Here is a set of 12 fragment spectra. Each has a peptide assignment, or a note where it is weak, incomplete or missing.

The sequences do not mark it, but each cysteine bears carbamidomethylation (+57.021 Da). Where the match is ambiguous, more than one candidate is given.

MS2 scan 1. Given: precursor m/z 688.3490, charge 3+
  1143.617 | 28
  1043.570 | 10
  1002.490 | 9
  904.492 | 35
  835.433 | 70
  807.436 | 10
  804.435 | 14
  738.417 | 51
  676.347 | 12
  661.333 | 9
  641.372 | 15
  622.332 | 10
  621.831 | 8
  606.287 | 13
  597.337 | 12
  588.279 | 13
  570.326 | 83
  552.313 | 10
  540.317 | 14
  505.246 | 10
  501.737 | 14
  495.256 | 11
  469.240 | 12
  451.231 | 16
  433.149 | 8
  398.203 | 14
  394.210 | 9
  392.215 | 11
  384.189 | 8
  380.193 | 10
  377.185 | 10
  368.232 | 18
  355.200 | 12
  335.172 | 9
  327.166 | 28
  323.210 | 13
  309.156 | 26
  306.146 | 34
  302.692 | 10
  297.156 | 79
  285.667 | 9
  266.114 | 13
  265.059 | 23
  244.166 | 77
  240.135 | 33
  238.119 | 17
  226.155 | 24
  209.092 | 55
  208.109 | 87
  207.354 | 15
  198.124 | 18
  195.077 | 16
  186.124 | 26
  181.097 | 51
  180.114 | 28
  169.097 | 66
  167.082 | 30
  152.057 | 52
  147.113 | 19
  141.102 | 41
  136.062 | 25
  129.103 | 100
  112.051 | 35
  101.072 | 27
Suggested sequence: QPPAQTAKPAAPS(+79.97)PAPTQPK - probable
Precursor error: +0.2 ppm
Neutral mass: 2062.025 Da
Fragment assignments:
101.072: a1
129.103: y1-H2O
141.102: PA-CO internal
147.113: y1
169.097: PA internal
198.124: a2
208.109: b2-H2O
209.092: b2-NH3
226.155: y2-H2O
240.135: PAA internal
244.166: y2
265.059: PS(+79.97) internal
285.667: y5^2+
297.156: PAQ internal
306.146: b3-NH3
309.156: PTQ-H2O internal
327.166: PTQ internal
355.200: y3-NH3
368.232: AKPA internal
377.185: b4-NH3
394.210: b4
398.203: PAQT internal
433.149: APS(+79.97)P internal
469.240: PAQTA internal
495.256: PPAQT internal
501.737: y9^2+
505.246: b5-NH3
552.313: y5-H2O
570.326: y5
597.337: PAQTAK internal
606.287: b6-NH3
676.347: b7-H2O
738.417: y7
804.435: b8-H2O
807.436: y8-H3PO4
904.492: y9-H3PO4
1043.570: b11-H2O
1143.617: y12-H3PO4

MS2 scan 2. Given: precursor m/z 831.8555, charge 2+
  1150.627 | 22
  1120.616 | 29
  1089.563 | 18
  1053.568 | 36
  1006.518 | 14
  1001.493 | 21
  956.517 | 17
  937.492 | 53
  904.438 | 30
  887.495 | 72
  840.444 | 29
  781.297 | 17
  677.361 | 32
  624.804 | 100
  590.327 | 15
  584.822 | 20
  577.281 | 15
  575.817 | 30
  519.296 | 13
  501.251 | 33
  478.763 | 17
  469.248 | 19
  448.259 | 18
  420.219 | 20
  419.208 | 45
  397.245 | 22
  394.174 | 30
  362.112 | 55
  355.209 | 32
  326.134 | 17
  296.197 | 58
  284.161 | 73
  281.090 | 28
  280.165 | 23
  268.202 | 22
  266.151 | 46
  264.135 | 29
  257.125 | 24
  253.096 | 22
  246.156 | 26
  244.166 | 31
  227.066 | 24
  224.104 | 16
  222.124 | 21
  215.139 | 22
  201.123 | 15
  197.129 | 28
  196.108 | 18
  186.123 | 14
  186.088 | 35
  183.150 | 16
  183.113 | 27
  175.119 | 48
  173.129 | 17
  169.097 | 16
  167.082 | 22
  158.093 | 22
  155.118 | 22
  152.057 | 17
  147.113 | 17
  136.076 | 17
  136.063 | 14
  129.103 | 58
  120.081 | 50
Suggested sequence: S(+79.97)LLTS(+79.97)PPSGMLPM(+15.99)R - probable
Precursor error: +0.3 ppm
Neutral mass: 1661.696 Da
Fragment assignments:
158.093: y1-NH3
175.119: y1
183.113: b2-H3PO4
253.096: a2
281.090: b2
296.197: b3-H3PO4
355.209: y3-CH4SO
362.112: S(+79.97)PP internal
394.174: b3
397.245: b4-H3PO4
419.208: y3
469.248: y9-CH4SO^2+
501.251: y9^2+
840.444: y8-CH4SO
904.438: y8
937.492: y9-CH4SO
1001.493: y9

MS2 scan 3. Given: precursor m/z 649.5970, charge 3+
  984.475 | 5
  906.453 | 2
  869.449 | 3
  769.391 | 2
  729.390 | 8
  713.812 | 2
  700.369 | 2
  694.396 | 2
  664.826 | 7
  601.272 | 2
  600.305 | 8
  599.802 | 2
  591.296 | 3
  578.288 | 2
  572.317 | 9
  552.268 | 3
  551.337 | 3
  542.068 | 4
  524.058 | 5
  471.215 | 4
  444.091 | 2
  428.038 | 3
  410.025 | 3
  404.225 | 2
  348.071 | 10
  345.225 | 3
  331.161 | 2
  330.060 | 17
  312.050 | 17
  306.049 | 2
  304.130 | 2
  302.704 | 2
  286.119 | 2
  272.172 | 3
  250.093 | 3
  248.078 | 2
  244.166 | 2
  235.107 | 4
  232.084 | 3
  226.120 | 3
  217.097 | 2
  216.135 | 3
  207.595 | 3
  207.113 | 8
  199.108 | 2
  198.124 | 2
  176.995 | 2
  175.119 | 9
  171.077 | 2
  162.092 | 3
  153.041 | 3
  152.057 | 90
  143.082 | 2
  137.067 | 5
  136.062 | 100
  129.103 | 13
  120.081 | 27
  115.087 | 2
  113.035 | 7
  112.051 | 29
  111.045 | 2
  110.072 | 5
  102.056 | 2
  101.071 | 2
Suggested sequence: FSSTPQS(+79.97)QHS(+79.97)QPASAAR - favoured or FSST(+79.97)PQSQHS(+79.97)QPASAAR - outside chance or FSS(+79.97)TPQSQHS(+79.97)QPASAAR - outside chance
The fragments leave the site open.
Neutral mass: 1945.769 Da
Fragment assignments, taking the likeliest candidate:
101.071: immonium Q
110.072: immonium H
120.081: immonium F
175.119: y1
207.113: a2
217.097: b2-H2O
235.107: b2
304.130: b3-H2O
404.225: y4
572.317: y6
700.369: y7
713.812: y13-H3PO4^2+
769.391: y8-H3PO4
906.453: y9-H3PO4

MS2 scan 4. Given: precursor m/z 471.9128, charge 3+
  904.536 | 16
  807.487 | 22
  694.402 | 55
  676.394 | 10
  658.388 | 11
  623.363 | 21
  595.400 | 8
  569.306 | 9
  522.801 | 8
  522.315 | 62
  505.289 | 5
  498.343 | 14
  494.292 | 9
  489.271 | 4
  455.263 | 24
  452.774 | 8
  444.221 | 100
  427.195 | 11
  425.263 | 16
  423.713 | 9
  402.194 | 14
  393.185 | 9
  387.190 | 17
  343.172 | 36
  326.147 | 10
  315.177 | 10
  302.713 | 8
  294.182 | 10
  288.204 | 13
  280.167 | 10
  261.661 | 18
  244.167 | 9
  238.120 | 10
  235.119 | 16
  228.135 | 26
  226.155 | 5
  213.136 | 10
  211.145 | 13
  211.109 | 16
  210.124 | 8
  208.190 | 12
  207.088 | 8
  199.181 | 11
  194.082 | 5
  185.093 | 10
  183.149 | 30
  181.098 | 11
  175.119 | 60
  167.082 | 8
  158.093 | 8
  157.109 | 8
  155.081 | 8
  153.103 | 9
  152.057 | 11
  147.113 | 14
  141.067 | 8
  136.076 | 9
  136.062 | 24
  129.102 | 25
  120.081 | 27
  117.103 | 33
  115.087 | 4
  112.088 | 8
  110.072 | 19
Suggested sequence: VQTT(+79.97)PLATPHLR - probable
Precursor error: -0.8 ppm
Neutral mass: 1412.717 Da
Fragment assignments:
110.072: immonium H
112.088: immonium R-NH3
157.109: y1-H2O
158.093: y1-NH3
175.119: y1
210.124: b2-H2O
211.109: b2-NH3
213.136: y3^2+
228.135: b2
261.661: y4^2+
288.204: y2
425.263: y3
452.774: y8^2+
494.292: y9-H3PO4^2+
505.289: y4-NH3
522.315: y4
623.363: y5
676.394: y6-H2O
694.402: y6
807.487: y7
904.536: y8

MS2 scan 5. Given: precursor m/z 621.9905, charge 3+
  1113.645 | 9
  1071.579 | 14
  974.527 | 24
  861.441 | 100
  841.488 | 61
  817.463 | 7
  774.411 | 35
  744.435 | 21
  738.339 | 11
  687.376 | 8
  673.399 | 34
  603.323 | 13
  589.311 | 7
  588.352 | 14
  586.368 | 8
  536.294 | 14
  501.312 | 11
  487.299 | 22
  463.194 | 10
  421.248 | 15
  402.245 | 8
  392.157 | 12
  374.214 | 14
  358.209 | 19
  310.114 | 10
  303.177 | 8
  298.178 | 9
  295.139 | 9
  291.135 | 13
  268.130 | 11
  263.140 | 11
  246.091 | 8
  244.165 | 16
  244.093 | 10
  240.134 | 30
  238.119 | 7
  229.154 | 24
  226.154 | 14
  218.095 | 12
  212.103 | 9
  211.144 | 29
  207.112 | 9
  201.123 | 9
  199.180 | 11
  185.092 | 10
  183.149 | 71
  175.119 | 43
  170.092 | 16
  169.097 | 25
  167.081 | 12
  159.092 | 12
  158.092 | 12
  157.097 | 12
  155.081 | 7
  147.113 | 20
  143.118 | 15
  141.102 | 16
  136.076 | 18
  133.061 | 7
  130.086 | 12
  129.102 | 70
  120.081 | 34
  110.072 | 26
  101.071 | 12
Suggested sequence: EGPGSAPAAPSTPASVIAQR - probable
Precursor error: +0.6 ppm
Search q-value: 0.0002
Neutral mass: 1862.950 Da
Fragment assignments:
101.071: immonium Q
158.092: y1-NH3
175.119: y1
212.103: GPG internal
240.134: APA internal
303.177: y2
374.214: y3
421.248: y8^2+
487.299: y4
586.368: y5
673.399: y6
738.339: b9
744.435: y7
841.488: y8

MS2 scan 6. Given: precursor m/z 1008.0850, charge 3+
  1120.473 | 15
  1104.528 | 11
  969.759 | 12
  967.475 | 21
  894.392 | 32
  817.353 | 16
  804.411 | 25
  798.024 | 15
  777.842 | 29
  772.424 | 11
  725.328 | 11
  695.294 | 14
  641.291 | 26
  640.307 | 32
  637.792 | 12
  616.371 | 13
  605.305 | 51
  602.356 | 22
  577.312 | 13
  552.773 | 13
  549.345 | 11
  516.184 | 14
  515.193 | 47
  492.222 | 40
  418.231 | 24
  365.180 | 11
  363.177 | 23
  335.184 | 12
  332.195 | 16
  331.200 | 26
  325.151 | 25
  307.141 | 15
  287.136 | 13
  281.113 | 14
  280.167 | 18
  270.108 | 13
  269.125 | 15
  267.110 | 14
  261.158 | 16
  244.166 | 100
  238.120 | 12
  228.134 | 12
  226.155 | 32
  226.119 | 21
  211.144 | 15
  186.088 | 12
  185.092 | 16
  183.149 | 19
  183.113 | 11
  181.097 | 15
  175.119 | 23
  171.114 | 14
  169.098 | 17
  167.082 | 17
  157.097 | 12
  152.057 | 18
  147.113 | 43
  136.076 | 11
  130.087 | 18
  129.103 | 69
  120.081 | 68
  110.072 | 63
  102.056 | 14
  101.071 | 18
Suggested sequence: QGTMDPGAHELPGS(+79.97)DTEDHYSDAISSPK - probable
Precursor error: -0.1 ppm
Neutral mass: 3021.233 Da
Fragment assignments:
101.071: a1
102.056: immonium E
110.072: immonium H
129.103: y1-H2O
130.087: y1-NH3
136.076: immonium Y
147.113: y1
157.097: y3-H2O^2+
167.082: SP-H2O internal
183.149: LP-CO internal
185.092: SP internal
186.088: b2
211.144: LP internal
226.119: PGA internal
226.155: y2-H2O
244.166: y2
267.110: HE internal
269.125: b3-H2O
270.108: b3-NH3
287.136: b3
331.200: y3
363.177: PGAH internal
418.231: y4
492.222: PGAHE internal
515.193: b5-H2O
552.773: y10^2+
602.356: y6
605.305: PGAHEL internal
725.328: y13^2+
804.411: y8
817.353: y15-H3PO4^2+
894.392: y17-H3PO4^2+
967.475: y9
1104.528: y10
1120.473: b11-NH3

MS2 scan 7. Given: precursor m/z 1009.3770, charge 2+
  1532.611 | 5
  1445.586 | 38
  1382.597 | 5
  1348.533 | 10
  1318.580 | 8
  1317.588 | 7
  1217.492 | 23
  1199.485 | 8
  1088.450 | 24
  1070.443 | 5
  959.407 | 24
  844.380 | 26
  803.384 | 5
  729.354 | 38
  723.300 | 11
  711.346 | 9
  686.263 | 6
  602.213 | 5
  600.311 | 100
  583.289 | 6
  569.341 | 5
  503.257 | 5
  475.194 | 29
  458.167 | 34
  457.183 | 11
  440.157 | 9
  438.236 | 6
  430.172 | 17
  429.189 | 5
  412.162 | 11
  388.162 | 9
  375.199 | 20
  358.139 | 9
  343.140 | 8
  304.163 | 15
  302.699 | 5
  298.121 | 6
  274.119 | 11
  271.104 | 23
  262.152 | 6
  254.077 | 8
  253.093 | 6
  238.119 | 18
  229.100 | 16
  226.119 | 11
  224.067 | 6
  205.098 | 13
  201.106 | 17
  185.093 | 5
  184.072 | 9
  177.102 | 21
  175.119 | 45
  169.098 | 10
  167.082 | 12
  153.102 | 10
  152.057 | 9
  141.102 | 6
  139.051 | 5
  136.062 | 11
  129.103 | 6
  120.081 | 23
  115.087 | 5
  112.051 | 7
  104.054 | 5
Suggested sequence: GFS(+79.97)NSPMEEDDEPQAER - favoured or GFSNS(+79.97)PMEEDDEPQAER - outside chance
The fragments leave the site open.
Neutral mass: 2016.739 Da
Fragment assignments, taking the likeliest candidate:
104.054: immonium M
120.081: immonium F
167.082: SP-H2O internal
175.119: y1
177.102: a2
185.093: SP internal
201.106: PM-CO internal
205.098: b2
226.119: PQ internal
229.100: PM internal
274.119: b3-H3PO4
304.163: y2
375.199: y3
388.162: b4-H3PO4
475.194: b5-H3PO4
503.257: y4
583.289: y5-NH3
600.311: y5
602.213: PMEED internal
711.346: y6-H2O
723.300: y12^2+
729.354: y6
844.380: y7
959.407: y8
1070.443: y9-H2O
1088.450: y9
1199.485: y10-H2O
1217.492: y10
1348.533: y11
1445.586: y12
1532.611: y13

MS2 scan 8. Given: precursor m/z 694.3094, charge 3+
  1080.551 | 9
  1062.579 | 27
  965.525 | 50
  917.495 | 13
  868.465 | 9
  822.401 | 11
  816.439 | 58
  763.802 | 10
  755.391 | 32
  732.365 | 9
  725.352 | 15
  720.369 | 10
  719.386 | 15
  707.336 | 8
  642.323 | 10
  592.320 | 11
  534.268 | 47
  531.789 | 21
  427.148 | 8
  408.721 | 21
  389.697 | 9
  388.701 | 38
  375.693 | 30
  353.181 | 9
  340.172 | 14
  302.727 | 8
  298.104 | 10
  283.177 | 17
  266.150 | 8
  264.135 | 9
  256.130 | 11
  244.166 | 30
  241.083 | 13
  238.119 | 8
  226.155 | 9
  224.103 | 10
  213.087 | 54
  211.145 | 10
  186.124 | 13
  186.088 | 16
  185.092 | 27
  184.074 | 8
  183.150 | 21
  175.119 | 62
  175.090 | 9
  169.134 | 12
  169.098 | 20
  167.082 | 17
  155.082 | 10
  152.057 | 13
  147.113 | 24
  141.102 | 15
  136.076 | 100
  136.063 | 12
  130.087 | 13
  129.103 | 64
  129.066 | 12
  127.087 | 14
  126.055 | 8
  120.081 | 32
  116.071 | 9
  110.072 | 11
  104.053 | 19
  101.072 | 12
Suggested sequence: QGMTS(+79.97)PVGYYTPGKPFDR - favoured or QGMT(+79.97)SPVGYYTPGKPFDR - outside chance
The fragments leave the site open.
Neutral mass: 2079.906 Da
Fragment assignments, taking the likeliest candidate:
101.072: a1
104.053: immonium M
120.081: immonium F
136.076: immonium Y
175.119: y1
186.088: b2
238.119: TPG-H2O internal
256.130: TPG internal
283.177: PGK internal
408.721: y7^2+
534.268: y4
642.323: PGKPFD internal
719.386: y6
725.352: b14-H3PO4^2+
816.439: y7
917.495: y8
1080.551: y9

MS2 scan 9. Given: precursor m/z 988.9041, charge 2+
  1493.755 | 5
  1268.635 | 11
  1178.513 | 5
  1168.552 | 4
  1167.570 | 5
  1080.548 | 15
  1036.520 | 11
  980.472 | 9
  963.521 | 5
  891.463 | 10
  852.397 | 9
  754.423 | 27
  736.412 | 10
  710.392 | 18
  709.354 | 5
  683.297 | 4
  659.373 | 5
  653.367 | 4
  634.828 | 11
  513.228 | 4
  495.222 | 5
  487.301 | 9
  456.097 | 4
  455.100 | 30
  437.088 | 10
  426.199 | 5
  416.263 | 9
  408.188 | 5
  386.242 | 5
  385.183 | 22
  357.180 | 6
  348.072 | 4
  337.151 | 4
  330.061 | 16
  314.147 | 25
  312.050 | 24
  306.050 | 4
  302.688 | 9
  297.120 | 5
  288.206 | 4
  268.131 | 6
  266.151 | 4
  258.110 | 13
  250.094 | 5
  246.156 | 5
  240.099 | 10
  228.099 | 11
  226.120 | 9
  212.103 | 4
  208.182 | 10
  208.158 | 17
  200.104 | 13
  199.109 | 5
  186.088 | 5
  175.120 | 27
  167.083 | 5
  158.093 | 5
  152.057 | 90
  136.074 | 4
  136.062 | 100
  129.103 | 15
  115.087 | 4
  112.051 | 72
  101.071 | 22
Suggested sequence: TGS(+79.97)PTSTSPNDPTS(+79.97)AGAIR - outside chance or TGS(+79.97)PTSTSPNDPT(+79.97)SAGAIR - outside chance or T(+79.97)GSPTSTSPNDPTS(+79.97)AGAIR - outside chance or TGSPT(+79.97)STSPNDPTS(+79.97)AGAIR - outside chance
The fragments leave the site open.
Neutral mass: 1975.794 Da
Fragment assignments, taking the likeliest candidate:
158.093: y1-NH3
175.120: y1
228.099: b3-H3PO4
288.206: y2
416.263: y4
426.199: b5-H3PO4
487.301: y5
513.228: b6-H3PO4
754.423: y8-H3PO4
852.397: y8
1080.548: y11-H3PO4
1167.570: y12-H3PO4
1178.513: y11
1268.635: y13-H3PO4

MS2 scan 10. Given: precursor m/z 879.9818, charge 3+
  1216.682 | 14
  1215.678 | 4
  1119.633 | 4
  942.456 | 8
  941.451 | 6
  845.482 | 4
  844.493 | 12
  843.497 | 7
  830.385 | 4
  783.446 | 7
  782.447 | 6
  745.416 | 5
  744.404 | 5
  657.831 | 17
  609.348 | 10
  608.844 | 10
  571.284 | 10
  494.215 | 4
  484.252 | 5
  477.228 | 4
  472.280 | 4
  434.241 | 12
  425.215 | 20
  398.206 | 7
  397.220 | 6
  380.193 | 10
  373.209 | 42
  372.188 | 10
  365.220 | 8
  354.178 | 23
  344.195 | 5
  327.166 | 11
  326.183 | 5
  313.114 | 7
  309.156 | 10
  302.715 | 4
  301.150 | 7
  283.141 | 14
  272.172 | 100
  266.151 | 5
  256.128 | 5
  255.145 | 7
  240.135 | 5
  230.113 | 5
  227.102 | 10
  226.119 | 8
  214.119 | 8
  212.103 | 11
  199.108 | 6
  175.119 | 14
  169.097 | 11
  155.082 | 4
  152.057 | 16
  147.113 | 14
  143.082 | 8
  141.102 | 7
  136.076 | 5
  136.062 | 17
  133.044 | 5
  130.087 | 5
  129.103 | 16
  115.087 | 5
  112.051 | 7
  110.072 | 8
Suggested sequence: GFHST(+79.97)PAASGDEDS(+79.97)DCCLSPDPR - outside chance or GFHS(+79.97)T(+79.97)PAASGDEDSDCCLSPDPR - outside chance or GFHST(+79.97)PAAS(+79.97)GDEDSDCCLSPDPR - outside chance or GFHS(+79.97)TPAASGDEDS(+79.97)DCCLSPDPR - outside chance
The fragments leave the site open.
Neutral mass: 2636.924 Da
Fragment assignments, taking the likeliest candidate:
110.072: immonium H
133.044: immonium C(cam)
175.119: y1
212.103: AAS-H2O internal
230.113: AAS internal
240.135: PAA internal
255.145: y2-NH3
272.172: y2
327.166: PAAS internal
484.252: y4
571.284: y5

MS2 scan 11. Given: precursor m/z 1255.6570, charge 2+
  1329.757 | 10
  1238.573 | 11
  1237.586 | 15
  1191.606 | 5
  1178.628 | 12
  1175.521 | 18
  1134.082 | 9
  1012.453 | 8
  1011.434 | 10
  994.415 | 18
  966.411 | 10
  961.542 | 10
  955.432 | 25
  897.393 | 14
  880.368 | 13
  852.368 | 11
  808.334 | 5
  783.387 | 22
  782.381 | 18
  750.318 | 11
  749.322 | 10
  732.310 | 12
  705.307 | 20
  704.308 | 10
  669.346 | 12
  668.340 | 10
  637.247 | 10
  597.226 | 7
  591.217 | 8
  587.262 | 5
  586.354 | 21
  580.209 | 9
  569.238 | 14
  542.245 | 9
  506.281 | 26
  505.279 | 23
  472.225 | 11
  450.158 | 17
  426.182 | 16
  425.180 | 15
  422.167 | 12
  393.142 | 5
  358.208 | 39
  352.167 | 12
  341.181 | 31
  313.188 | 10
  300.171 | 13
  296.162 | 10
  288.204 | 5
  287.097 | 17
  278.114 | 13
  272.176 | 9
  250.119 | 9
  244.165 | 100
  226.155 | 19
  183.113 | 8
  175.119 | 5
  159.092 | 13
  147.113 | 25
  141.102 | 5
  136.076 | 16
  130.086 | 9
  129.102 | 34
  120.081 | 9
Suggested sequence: KVEESSSISSFYLRPVDGATLPK - uncertain
Neutral mass: 2509.299 Da
Fragment assignments:
120.081: immonium F
129.102: y1-H2O
130.086: y1-NH3
136.076: immonium Y
147.113: y1
226.155: y2-H2O
244.165: y2
586.354: y6
1134.082: b21^2+
1191.606: y22^2+
1329.757: y12

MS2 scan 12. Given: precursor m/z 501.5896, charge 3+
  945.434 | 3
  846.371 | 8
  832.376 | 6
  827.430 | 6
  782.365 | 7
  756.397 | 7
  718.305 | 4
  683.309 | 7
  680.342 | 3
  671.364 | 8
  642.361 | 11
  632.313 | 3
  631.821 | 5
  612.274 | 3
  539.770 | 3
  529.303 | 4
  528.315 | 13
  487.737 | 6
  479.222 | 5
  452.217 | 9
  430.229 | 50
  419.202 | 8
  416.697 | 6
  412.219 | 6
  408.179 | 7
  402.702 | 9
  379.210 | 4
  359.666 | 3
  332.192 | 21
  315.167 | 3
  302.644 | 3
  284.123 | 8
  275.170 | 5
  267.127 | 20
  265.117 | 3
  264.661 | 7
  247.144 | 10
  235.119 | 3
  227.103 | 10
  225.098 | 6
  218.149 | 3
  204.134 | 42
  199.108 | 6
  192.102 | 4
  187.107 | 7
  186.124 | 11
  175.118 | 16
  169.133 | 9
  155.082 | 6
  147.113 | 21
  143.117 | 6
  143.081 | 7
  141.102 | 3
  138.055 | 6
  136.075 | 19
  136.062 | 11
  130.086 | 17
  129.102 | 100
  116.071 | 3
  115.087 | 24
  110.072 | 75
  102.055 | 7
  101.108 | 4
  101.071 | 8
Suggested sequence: KYTSQSHAAVPEGK - probable
Precursor error: -3.7 ppm
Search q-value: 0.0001
Neutral mass: 1501.747 Da
Fragment assignments:
101.071: immonium Q
101.108: a1
102.055: immonium E
110.072: immonium H
129.102: y1-H2O
130.086: y1-NH3
136.075: immonium Y
147.113: y1
186.124: y2-H2O
187.107: y2-NH3
204.134: y2
284.123: PEG internal
315.167: y3-H2O
379.210: HAAV internal
412.219: y4-H2O
416.697: b7^2+
430.229: y4
452.217: b8^2+
479.222: b9-NH3^2+
487.737: b9^2+
529.303: y5
671.364: y7

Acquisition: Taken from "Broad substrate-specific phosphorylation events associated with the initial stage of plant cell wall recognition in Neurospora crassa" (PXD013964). The sample is from Neurospora crassa. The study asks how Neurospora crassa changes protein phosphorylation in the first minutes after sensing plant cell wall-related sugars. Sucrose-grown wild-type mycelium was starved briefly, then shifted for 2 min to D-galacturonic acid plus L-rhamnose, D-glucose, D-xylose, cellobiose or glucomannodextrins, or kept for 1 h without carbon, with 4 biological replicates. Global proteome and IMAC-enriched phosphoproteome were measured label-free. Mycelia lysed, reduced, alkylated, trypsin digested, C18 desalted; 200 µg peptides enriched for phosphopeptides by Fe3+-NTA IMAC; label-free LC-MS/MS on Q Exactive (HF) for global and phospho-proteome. Protein digestion was performed with trypsin.